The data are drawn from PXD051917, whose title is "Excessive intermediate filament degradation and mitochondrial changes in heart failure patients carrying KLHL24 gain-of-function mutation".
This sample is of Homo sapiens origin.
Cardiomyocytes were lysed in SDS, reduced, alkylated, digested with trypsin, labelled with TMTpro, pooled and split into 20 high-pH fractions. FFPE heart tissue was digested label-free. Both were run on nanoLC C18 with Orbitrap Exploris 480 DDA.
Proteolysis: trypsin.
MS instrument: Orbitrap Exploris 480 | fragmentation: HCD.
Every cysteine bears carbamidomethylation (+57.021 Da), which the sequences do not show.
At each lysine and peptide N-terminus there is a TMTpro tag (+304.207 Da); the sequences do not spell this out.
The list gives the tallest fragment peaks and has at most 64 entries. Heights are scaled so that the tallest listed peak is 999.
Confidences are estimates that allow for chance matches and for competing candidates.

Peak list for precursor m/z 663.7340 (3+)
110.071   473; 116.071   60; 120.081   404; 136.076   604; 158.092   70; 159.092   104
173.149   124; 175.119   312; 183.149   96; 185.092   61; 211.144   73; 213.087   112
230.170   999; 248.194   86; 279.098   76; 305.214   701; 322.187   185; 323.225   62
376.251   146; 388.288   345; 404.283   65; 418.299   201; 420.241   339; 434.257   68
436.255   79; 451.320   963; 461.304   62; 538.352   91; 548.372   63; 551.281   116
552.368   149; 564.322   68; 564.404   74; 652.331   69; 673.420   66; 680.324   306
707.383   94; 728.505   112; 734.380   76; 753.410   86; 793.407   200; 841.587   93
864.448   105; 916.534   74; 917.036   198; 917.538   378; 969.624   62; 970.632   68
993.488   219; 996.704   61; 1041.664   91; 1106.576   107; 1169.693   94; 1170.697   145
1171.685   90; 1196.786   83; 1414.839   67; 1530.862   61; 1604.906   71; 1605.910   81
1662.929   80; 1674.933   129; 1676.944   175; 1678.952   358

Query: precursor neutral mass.
Result 1988.180 Da; calc: (m/z − 1.00728) × 3.

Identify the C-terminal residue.
Residue: lysine (K).

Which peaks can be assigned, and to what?
y1 451.320, cleaved tag 305.214, b1 420.241, b3 680.324, b6 993.488, b4 793.407, b2 551.281, b7 1106.576, b5 864.448, y5 1196.786, a3 652.331, y3 996.704

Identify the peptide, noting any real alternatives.
DMEIAELKK
ID confidence: 0.99

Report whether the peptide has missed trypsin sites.
Missed sites: 1, after K8.

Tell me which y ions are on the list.
y1, y3 and y5.

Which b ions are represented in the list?
b1, b2, b3, b4, b5, b6 and b7.